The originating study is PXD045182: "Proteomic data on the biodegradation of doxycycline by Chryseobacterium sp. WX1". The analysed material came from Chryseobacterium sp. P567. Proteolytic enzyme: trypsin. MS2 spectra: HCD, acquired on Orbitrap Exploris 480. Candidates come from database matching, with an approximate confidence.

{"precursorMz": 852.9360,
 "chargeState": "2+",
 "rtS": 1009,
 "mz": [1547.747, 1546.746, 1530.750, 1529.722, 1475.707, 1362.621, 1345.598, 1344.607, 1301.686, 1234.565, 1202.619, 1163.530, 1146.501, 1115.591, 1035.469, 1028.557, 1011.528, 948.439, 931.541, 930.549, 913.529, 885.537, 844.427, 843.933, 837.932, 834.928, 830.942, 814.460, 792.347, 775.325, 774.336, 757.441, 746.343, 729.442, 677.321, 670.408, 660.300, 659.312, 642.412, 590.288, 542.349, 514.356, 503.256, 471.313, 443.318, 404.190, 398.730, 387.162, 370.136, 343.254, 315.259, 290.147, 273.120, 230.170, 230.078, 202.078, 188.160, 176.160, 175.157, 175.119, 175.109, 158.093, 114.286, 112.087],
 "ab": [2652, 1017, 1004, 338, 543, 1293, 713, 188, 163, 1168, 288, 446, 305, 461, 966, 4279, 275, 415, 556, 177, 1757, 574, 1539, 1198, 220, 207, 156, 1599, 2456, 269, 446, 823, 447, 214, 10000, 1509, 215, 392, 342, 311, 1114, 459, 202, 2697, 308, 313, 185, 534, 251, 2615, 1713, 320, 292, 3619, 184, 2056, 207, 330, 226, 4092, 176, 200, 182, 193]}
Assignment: [TMT6plex]-IQAQSGVN[Deamidated]SSVNDR
Conf.: 0.99
Runners-up: nothing close
Formula: C66[13C]4H118N21[15N]O27
Theoretical neutral mass: 1703.8641 Da
Mass error: -3.9 ppm
Bonds covered: 13 of 13
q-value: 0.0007
Marked peaks: imm(R-NH3) 112.087, y1-NH3 158.093, y1 175.119, int. ND 230.078, intact tag 230.170, y2-NH3 273.120, y2 290.147, a1 315.259, b1 343.254, y3-NH3 387.162, y3 404.190, a2 443.318, b2 471.313, y4 503.256, a3 514.356, b3 542.349, y5 590.288, a4 642.412, y6-H2O 659.312, y6-NH3 660.300, b4 670.408, y6 677.321, a5 729.442, b5 757.441, y7-H2O 774.336, y7-NH3 775.325, y7 792.347, b6 814.460, precursor-H2O++ 843.933, precursor-NH3++ 844.427, a7 885.537, b7 913.529, y9 948.439, b8-NH3 1011.528, b8 1028.557, y10 1035.469, b9 1115.591, y11-NH3 1146.501, y11 1163.530, b10 1202.619, y12 1234.565, b11 1301.686, y13-H2O 1344.607, y13-NH3 1345.598, y13 1362.621, b13 1530.750